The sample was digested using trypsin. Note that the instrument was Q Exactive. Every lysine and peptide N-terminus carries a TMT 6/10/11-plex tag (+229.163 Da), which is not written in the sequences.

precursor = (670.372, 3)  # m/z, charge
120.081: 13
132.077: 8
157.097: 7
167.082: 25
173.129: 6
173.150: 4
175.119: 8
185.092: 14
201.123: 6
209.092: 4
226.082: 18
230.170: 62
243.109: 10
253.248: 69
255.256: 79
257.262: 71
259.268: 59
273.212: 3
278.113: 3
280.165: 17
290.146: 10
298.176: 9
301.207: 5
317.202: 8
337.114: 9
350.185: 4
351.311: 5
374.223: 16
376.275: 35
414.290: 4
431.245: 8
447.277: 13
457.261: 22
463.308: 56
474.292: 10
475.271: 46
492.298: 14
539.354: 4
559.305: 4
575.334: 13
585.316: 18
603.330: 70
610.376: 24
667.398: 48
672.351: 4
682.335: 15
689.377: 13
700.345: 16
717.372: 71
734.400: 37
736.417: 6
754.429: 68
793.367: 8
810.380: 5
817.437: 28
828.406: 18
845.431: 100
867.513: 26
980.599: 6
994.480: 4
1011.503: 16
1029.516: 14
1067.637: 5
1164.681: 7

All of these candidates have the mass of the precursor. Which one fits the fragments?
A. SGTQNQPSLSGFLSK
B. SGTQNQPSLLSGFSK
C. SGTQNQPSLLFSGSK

B, which is SGTQNQPSLLSGFSK. Matching b and y ions: 13 for A, 16 for B and 14 for C.

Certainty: 0.99
Annotation:
y1	376.28
y2	463.31
y3	610.38
y4	667.40
y5	754.43
y6	867.51
y7	980.60
y8	1067.64
y9	1164.68
b1	317.20
b2	374.22
b3	475.27
b4	603.33
b5	717.37
b6	845.43
b8	1029.52
y5-H2O	736.42
b3-H2O	457.26
b4-H2O	585.32
b5-NH3	700.35
b6-NH3	828.41
b8-H2O	1011.50
a3	447.28
a4	575.33
a5	689.38
a6	817.44
internal PS-CO	157.10
internal PS-H2O	167.08
internal SL-CO	173.13
internal PS	185.09
internal SL	201.12
internal QN	243.11
internal PSL-H2O	280.17
internal PSL	298.18
Imm-F	120.08
cleaved tag	230.17